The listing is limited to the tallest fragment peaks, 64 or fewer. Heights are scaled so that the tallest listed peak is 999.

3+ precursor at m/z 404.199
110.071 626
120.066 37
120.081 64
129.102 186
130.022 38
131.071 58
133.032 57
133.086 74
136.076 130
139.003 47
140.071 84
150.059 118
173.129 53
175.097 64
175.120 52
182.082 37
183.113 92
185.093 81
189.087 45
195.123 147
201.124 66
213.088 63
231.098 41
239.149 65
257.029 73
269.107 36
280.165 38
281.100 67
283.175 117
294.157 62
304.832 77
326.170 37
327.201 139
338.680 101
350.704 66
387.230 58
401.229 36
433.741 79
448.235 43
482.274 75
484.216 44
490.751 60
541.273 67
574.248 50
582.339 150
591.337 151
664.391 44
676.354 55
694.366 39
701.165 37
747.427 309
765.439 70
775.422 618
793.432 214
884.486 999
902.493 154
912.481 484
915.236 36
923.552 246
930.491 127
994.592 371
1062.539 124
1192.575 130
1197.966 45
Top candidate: ETIRHGVHMM (prob. 0.99)
Molecular formula: C50H83N17O14S2; Intensity explained: 39%; Order not shown by the fragments: I3-H5
Assignments:
110.071 626 imm. H
120.066 37 n/a
120.081 64 n/a
129.102 186 n/a
130.022 38 n/a
131.071 58 n/a
133.032 57 n/a
133.086 74 n/a
136.076 130 n/a
139.003 47 n/a
140.071 84 n/a
150.059 118 y1
173.129 53 n/a
175.097 64 n/a
175.120 52 n/a
182.082 37 n/a
183.113 92 n/a
185.093 81 n/a
189.087 45 n/a
195.123 147 n/a
201.124 66 n/a
213.088 63 b2-H2O
231.098 41 b2
239.149 65 n/a
257.029 73 n/a
269.107 36 n/a
280.165 38 n/a
281.100 67 y2
283.175 117 n/a
294.157 62 HGV internal
304.832 77 n/a
326.170 37 b3-H2O
327.201 139 n/a
338.680 101 b6-H2O(2+)
350.704 66 n/a
387.230 58 n/a
401.229 36 n/a
433.741 79 n/a
448.235 43 n/a
482.274 75 b4-H2O
484.216 44 n/a
490.751 60 y8(2+)
541.273 67 y9(2+)
574.248 50 y5
582.339 150 n/a
591.337 151 n/a
664.391 44 n/a
676.354 55 b6-H2O
694.366 39 b6
701.165 37 n/a
747.427 309 n/a
765.439 70 a7
775.422 618 b7-H2O
793.432 214 b7
884.486 999 n/a
902.493 154 a8
912.481 484 b8-H2O
915.236 36 n/a
923.552 246 n/a
930.491 127 b8
994.592 371 n/a
1062.539 124 n/a
1192.575 130 n/a
1197.966 45 n/a

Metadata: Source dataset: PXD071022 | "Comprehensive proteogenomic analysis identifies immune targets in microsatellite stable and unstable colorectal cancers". Source species: Homo sapiens. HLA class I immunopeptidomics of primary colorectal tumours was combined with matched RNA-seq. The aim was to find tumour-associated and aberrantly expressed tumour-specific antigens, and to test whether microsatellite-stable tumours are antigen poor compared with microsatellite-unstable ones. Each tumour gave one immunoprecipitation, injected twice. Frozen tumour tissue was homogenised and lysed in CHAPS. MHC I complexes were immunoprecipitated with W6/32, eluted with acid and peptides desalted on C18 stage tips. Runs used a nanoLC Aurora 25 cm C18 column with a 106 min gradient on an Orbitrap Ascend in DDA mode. Conditions of this sample: material: primary tumor tissue (colon); clinical group: colorectal adenocarcinoma; extract: HLA class I peptides (W6/32 immunoprecipitation). The experiment did not involve protease digestion of the sample. The spectra were recorded on Orbitrap Ascend.